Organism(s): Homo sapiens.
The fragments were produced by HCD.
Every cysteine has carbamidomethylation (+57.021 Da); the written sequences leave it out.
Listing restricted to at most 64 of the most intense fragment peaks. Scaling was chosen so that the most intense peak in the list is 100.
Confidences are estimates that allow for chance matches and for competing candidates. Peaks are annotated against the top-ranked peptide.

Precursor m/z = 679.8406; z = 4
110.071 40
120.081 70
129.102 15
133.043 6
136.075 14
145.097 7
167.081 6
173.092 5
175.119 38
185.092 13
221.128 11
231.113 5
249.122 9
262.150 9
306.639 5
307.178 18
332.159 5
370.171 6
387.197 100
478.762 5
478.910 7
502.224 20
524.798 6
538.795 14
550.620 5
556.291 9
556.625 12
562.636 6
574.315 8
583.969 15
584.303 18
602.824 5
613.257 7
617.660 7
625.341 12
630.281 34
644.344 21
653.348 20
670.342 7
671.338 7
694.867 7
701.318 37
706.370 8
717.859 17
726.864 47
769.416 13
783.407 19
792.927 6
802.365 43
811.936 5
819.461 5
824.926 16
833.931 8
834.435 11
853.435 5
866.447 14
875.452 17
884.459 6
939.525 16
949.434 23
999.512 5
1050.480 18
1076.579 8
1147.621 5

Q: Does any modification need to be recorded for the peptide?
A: Yes. What should be reported: oxidation on M13.

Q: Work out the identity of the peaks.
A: 387.197 [y3] | 120.081 [F immonium] | 726.864 [b13(2+)] | 802.365 [y7] | 110.071 [H immonium] | 175.119 [y1] | 701.318 [y6] | 630.281 [y5] | 949.434 [y8] | 644.344 [b12-H2O(2+)] | 502.224 [y4] | 653.348 [b12(2+)] | 783.407 [b14(2+)] | 1050.480 [y9] | 717.859 [b13-H2O(2+)] | 875.452 [b16-H2O(2+)] | 824.926 [b15-H2O(2+)] | 939.525 [b8] | 538.795 [b9(2+)] | 769.416 [b6] | 556.625 [b15(3+) 13C] | 221.128 [internal TF-CO] | 834.435 [b15(2+) 13C] | 556.291 [b15(3+)] | 249.122 [internal TF] | 1076.579 [b9] | 574.315 [b10(2+)] | 833.931 [b15(2+)] | 613.257 [y5-NH3] | 145.097 [internal TA-CO] | 884.459 [b16(2+)] | 370.171 [y3-NH3] | 602.824 [b11(2+)] | 231.113 [internal TF-H2O] | 1147.621 [b10] | 306.639 [y5-H2O(2+)] | 173.092 [internal TA] | 999.512 [b18-H2O(2+)]

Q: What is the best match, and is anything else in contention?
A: IIRQEEGLHAGTM[+15.9949]LTTFTAQDPDR
ID confidence: very high